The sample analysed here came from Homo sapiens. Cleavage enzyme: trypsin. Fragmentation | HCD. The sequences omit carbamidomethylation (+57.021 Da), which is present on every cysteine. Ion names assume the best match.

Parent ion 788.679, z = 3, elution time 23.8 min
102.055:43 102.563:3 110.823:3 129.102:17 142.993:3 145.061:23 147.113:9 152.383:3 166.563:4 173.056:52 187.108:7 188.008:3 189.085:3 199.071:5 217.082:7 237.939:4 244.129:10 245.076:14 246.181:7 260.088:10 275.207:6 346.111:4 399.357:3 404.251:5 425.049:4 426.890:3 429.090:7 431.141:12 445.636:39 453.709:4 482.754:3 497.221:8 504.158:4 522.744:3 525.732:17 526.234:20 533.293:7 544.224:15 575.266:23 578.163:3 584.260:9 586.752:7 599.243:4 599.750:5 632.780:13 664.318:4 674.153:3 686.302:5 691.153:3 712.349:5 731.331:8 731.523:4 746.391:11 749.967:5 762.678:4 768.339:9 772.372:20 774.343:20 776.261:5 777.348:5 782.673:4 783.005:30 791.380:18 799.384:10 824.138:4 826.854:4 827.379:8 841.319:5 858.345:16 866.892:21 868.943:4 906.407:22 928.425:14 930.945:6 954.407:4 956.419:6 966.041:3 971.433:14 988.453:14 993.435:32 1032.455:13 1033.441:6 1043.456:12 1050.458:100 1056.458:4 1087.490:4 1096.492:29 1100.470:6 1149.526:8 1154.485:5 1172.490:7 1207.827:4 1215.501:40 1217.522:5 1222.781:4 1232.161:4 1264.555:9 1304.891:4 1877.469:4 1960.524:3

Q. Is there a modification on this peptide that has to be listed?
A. Yes. To report: carbamylation on the N-terminus.

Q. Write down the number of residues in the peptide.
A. 20 residues in total.

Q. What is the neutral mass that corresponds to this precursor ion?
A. Computed: 2363.015 Da. Method: (m/z − 1.00728) × 3.

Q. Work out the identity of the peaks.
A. 147.11 y1; 275.21 y2; 404.25 y3; 533.29 y4; 791.38 y6; 906.41 y7; 453.71 y7 2+; 993.44 y8; 497.22 y8 2+; 1050.46 y9; 525.73 y9 2+; 1149.53 y10; 575.27 y10 2+; 1264.56 y11; 632.78 y11 2+; 866.89 y15 2+; 930.95 y16 2+; 988.45 y17 2+; 1096.49 y19 2+; 731.33 y19 3+; 173.06 b1; 260.09 b2; 504.16 b4; 858.35 b7; 971.43 b8; 1100.47 b9; 1215.50 b10; 686.30 b12 2+; 129.10 y1-H2O; 774.34 y6-NH3; 1032.46 y9-H2O; 1033.44 y9-NH3; 1087.49 y19-H2O 2+; 841.32 b7-NH3; 954.41 b8-NH3; 599.24 b10-H2O 2+; 145.06 a1; 782.67 precursor-H2O 3+; 783.01 precursor-NH3 3+; 199.07 internal SE-H2O; 217.08 internal SE; 244.13 internal DK; 245.08 internal ED; 584.26 internal PEIED; 102.06 E immonium; 526.23 y9 2+ isotope; 599.75 b10-H2O 2+ isotope

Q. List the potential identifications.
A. [+43.0058]-ESEDKPEIEDVGSDEEEEKK
Probability correct: 99%